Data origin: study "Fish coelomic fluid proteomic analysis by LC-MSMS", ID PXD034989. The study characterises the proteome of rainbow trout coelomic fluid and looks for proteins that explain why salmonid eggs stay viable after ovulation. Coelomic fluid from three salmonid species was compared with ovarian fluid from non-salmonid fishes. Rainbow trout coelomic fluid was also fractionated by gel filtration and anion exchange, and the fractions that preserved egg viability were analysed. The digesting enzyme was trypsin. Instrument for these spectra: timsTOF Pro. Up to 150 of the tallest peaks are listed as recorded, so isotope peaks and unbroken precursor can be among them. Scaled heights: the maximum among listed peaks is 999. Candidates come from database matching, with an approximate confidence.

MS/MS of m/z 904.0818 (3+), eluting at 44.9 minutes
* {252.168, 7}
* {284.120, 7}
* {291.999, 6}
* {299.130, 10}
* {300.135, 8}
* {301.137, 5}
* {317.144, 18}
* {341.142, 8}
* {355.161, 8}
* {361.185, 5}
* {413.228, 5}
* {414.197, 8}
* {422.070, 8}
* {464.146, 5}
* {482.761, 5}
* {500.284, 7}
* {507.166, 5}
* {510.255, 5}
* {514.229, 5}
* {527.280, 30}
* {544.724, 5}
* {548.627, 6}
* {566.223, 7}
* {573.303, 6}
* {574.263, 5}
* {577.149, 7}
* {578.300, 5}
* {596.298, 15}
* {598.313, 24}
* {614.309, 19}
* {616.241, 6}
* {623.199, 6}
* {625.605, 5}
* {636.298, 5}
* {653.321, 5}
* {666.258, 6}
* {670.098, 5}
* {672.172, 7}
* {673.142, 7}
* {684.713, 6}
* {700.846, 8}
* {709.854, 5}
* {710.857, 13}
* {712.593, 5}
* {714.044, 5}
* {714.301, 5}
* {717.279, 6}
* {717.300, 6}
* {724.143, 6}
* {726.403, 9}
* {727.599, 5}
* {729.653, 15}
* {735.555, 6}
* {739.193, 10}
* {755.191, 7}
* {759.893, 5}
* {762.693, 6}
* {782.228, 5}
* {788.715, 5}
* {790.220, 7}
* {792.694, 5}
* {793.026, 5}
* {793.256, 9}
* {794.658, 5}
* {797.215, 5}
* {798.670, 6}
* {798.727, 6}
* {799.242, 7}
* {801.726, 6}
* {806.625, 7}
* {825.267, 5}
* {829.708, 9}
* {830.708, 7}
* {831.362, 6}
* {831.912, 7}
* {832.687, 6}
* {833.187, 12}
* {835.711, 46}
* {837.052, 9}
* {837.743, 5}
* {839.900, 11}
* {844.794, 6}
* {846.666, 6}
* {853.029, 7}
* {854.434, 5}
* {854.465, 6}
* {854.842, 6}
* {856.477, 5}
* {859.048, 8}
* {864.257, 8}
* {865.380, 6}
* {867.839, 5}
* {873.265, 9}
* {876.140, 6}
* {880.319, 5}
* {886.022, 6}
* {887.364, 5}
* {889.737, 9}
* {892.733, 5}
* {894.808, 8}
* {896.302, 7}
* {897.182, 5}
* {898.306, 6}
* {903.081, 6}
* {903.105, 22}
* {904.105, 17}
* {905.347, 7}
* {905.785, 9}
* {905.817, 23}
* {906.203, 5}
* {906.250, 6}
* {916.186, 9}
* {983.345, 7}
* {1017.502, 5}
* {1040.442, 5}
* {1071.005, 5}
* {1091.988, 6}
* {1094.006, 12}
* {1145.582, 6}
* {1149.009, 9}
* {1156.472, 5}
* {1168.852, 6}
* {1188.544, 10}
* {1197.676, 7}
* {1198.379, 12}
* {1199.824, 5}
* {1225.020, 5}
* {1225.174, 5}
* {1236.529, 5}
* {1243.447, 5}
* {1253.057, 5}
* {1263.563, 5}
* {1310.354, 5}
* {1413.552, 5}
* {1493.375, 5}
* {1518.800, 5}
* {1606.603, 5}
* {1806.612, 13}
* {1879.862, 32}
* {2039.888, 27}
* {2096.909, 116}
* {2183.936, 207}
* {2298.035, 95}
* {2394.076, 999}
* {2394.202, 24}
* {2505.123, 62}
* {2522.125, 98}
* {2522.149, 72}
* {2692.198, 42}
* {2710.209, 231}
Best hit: TSQPISGC[Carbamidomethyl]SDC[Carbamidomethyl]VSWYQQKPGEAPK 0.90
Molecular formula: C115H176N32O40S2; Theoretical neutral mass: 2709.2163 Da; Precursor error: +2.7 ppm; Intensity explained: 65%; Cleavages seen: 11 of 23; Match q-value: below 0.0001
Fragment assignments:
598.313	y6+
854.465	y8+
1145.582	y10+
573.303	y10++
709.854	y12++
1879.862	y16+
2039.888	y17+
2096.909	y18+
2183.936	y19+
1149.009	y20++
2394.076	y21+
2522.149	y22+
317.144	b3+
414.197	b4+
527.280	b5+
614.309	b6+
831.362	b8+
482.761	y9-H2O++
700.846	y12-H2O++
1040.442	y18-NH3++
1188.544	y21-H2O++
2505.123	y22-NH3+
1253.057	y22-NH3++
299.130	b3-H2O+
510.255	b5-NH3+
596.298	b6-H2O+
653.321	b7-H2O+
1225.020	b22-H2O++
2710.209	prec+
284.120	int(PGE)
355.161	int(PGEA)